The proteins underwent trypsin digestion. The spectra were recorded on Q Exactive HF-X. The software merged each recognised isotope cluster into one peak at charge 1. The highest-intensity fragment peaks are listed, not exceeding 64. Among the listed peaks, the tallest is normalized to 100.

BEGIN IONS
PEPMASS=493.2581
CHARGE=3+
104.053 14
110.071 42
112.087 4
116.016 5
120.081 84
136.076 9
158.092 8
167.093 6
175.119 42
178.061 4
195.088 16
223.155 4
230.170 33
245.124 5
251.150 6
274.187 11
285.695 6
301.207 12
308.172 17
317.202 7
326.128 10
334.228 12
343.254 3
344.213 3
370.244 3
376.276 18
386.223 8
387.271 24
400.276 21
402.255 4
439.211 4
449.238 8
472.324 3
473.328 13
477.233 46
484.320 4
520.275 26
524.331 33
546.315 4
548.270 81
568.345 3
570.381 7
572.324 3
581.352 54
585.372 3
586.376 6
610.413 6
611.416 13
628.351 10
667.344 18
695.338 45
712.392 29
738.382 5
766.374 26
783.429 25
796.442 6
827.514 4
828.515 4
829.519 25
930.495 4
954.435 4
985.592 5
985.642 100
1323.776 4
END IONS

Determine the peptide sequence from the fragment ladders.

The uncharged mass of the precursor at m/z 493.2581 (3+) is 1476.752 Da.

y-ion ladder, read starting at the C-terminus, from H2O plus a proton (19.018):
y1 175.119: +156.101 = R
y2 274.187: +99.068 = V
y3 387.271: +113.084 = L/I
y4 524.331: +137.060 = H
y5 581.352: +57.021 = G
y6 712.392: +131.040 = M
y7 783.429: +71.037 = A
y8 930.495: +147.066 = F
From the final y ion to the whole peptide (MH+): 547.26 = a gap (residues unknown)

b ions in order from the N-terminus, measured from a proton (1.007):
b1 317.202: +316.195 = S with the terminal +229.16
b2 477.233: +160.031 = C(+57.02)
b3 548.270: +71.037 = A
b4 695.338: +147.068 = F
b5 766.374: +71.036 = A
b7 954.435: +188.061 = a gap, perhaps G + M, or S + T

(+229.16)-SC(+57.02)AFAMGHLVR matches; calculated mass 1476.753 Da. The masses do not tell L from I, so that choice is not read from the ladders.

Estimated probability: 99%
Fragment ions:
- 104.05: immonium M
- 110.07: immonium H
- 112.09: immonium R-NH3
- 120.08: immonium F
- 158.09: y1-NH3
- 167.09: GH-CO internal
- 175.12: y1
- 195.09: GH internal
- 223.16: HL-CO internal
- 230.17: whole tag
- 251.15: HL internal
- 274.19: y2
- 308.17: GHL internal
- 317.20: b1
- 326.13: MGH internal
- 370.24: y3-NH3
- 387.27: y3
- 439.21: MGHL internal
- 449.24: a2
- 477.23: b2
- 520.28: a3
- 524.33: y4
- 548.27: b3
- 581.35: y5
- 667.34: a4
- 695.34: b4
- 712.39: y6
- 738.38: a5
- 766.37: b5
- 783.43: y7
- 930.50: y8
- 954.44: b7